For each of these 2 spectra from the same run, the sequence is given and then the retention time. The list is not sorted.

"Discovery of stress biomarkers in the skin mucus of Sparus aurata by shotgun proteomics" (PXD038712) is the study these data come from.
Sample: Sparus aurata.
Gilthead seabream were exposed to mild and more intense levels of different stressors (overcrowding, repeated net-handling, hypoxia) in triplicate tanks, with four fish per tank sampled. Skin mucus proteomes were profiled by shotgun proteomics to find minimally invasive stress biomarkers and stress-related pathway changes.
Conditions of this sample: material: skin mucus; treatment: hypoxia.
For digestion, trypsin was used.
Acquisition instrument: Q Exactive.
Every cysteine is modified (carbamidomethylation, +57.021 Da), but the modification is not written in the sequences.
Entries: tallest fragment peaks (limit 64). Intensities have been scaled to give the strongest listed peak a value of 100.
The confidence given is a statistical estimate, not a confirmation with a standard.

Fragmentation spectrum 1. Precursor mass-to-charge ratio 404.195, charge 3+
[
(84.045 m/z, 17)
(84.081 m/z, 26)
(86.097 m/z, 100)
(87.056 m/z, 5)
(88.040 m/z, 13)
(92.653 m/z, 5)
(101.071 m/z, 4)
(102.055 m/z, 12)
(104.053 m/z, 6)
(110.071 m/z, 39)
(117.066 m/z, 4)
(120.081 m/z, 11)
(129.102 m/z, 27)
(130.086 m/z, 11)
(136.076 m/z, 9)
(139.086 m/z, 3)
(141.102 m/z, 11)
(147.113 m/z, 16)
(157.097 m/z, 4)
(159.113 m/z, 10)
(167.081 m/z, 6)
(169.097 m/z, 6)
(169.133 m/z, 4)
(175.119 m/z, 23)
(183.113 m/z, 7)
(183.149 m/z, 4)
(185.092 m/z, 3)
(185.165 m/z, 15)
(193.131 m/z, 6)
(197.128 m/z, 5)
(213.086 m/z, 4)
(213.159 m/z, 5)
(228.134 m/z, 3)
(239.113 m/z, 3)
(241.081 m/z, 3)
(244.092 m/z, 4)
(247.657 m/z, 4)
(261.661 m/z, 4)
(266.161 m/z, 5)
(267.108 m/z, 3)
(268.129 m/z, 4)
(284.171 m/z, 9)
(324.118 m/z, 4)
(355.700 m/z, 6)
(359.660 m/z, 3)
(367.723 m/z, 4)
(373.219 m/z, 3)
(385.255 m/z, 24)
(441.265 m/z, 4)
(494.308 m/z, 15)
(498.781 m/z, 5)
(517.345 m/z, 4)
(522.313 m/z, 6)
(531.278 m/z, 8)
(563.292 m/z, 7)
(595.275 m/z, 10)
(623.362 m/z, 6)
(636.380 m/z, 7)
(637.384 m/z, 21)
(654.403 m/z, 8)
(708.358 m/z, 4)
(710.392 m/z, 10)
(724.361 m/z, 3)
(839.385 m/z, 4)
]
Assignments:
m/z 147.113: y1 +K
m/z 284.171: y2 +H
m/z 494.308: y4 +PL
m/z 247.657: y4++
m/z 724.361: y6 +DD
m/z 839.385: y7 +D
m/z 228.134: b2 +LN
m/z 129.102: y1-H2O
m/z 130.086: y1-NH3
m/z 266.161: y2-H2O
m/z 268.129: b3-NH3
m/z 84.081: Imm-K-NH3
m/z 86.097: Imm-L/I
m/z 87.056: Imm-N
m/z 88.040: Imm-D
m/z 110.071: Imm-H
Sequences that fit:
1. LNGSDDDPLHK 99%
Eluted at 22.4 min

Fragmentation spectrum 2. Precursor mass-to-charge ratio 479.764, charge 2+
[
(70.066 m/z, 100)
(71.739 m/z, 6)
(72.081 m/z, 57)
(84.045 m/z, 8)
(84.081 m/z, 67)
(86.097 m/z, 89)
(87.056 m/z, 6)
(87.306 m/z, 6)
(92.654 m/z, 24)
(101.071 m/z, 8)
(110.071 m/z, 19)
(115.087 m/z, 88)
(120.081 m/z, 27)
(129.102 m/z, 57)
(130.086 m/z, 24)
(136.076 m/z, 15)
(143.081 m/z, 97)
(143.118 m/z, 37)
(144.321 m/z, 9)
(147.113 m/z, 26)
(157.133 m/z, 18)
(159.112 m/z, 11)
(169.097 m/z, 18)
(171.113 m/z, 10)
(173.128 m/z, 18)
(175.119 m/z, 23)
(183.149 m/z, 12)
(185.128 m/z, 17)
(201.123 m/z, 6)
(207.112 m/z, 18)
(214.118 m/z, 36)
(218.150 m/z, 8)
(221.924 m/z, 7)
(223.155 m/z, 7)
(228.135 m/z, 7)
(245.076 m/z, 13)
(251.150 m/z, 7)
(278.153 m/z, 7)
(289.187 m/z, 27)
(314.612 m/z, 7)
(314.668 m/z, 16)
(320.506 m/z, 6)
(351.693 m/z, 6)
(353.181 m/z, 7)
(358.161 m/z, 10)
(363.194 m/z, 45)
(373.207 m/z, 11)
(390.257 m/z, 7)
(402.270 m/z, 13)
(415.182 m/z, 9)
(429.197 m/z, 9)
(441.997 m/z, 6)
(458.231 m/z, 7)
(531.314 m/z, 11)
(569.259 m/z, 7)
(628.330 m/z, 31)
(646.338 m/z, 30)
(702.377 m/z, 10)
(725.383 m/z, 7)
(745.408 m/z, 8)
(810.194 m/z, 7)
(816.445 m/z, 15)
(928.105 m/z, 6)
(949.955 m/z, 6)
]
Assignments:
m/z 147.113: y1 +K
m/z 218.150: y2 +A
m/z 289.187: y3 +A
m/z 402.270: y4 +I
m/z 531.314: y5 +E
m/z 646.338: y6 +D
m/z 745.408: y7 +V
m/z 373.207: y7++
m/z 816.445: y8 +A
m/z 143.081: b2 +AA
m/z 214.118: b3 +A
m/z 129.102: y1-H2O
m/z 130.086: y1-NH3
m/z 201.123: y2-NH3
m/z 628.330: y6-H2O
m/z 314.668: y6-H2O++
m/z 115.087: a2
m/z 143.118: int. AV-CO
m/z 157.133: int. IA-CO
m/z 171.113: int. AV
m/z 185.128: int. IA
m/z 245.076: int. DE
m/z 358.161: int. DEI
m/z 415.182: int. AVDE
m/z 429.197: int. DEIA
m/z 72.081: Imm-V
m/z 84.045: Imm-E-H2O
m/z 84.081: Imm-K-NH3
m/z 86.097: Imm-L/I
Sequences that fit:
1. AAAVDEIAAK 99%
Eluted at 26.6 min